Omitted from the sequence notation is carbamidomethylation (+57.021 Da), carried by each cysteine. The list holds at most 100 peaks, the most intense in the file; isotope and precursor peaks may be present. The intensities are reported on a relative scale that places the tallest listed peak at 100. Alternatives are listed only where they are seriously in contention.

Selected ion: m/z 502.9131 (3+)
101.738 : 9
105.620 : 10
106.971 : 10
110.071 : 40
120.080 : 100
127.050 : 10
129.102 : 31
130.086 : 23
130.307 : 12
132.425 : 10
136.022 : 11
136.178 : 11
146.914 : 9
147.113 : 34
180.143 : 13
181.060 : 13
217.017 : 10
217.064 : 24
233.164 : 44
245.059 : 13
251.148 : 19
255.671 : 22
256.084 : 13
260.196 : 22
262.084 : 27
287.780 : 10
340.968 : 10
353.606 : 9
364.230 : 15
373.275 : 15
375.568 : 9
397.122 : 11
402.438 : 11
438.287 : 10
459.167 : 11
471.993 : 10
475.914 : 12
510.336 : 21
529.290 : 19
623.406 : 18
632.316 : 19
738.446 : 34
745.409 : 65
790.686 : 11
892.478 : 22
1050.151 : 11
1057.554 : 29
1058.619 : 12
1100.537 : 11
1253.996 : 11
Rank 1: M[Oxidation]NSTGDFDLHLLK 0.99
Modifications: oxidation on M1; Formula: C65H103N17O22S; Monoisotopic mass: 1505.7184 Da; Mass error: -0.6 ppm; Intensity explained: 48%; Bonds covered: 7 of 12; Measured neutral mass: 1505.717 Da; Order not fixed by the main ion series: M1-N2, S3-T4, G5-F7, D8-L9
Interpreted peaks:
- 110.071: imm H
- 120.080: imm F
- 129.102: y1-H2O
- 130.086: y1-NH3
- 147.113: y1
- 245.059: b2-NH3
- 251.148: int. LH
- 255.671: y4^2
- 260.196: y2
- 262.084: b2
- 364.230: int. LHL
- 373.275: y3
- 510.336: y4
- 529.290: y9^2
- 738.446: y6
- 1057.554: y9

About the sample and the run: Organism(s): Homo sapiens. For digestion, trypsin was used. Fragmentation method: HCD.